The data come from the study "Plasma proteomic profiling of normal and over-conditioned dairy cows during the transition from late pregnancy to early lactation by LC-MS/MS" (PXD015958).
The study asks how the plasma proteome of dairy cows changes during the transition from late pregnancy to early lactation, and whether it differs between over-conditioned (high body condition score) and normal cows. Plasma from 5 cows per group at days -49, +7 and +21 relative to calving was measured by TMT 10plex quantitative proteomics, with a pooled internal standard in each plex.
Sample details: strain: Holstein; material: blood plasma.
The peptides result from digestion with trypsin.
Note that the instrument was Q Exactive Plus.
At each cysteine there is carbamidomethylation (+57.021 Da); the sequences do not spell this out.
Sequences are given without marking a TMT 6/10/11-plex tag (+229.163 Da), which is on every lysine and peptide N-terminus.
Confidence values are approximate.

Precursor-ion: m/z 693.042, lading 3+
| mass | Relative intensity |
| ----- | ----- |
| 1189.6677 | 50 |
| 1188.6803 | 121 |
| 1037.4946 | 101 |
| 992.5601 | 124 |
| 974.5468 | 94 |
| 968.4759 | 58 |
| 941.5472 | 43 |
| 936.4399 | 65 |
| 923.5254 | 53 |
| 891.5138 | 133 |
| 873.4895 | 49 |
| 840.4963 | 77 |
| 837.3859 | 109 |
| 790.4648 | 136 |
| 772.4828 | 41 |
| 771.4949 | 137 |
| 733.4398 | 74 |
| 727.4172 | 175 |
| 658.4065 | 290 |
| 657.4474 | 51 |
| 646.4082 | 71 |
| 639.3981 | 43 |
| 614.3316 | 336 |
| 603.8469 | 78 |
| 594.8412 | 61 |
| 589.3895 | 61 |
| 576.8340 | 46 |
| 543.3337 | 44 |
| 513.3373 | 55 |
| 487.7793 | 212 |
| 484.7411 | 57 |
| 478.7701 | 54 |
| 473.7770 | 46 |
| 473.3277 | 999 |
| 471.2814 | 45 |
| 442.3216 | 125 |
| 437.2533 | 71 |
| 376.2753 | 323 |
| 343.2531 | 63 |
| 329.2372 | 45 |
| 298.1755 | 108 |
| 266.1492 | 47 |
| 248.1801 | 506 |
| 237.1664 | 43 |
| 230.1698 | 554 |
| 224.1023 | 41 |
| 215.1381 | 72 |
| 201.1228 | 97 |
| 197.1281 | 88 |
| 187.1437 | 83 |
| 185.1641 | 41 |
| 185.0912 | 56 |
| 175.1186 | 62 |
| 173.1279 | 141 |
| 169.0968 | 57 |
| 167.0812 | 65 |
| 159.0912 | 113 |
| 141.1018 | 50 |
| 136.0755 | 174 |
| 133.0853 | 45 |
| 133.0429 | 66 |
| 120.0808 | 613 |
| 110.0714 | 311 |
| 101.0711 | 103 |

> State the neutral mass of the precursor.
Applying (m/z − 1.00728) × 3 yields 2076.104 Da.

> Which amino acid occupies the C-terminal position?
Arginine, i.e. R.

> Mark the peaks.
- 175.1186: y1
- 837.3859: y7
- 936.4399: y8
- 1037.4946: y9
- 614.3316: b4
- 727.4172: b5
- 840.4963: b6
- 941.5472: b7
- 923.5254: b7-H2O
- 101.0711: imm. Q
- 120.0808: imm. F
- 230.1698: tag ion

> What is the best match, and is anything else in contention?
PATDILTVTVENSQGFR
Confidence: very high

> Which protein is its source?
Complement C4 (C4, P01030), residues 168 to 184; number of other genes with the same peptide: 1.

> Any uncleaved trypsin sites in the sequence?
No site was missed.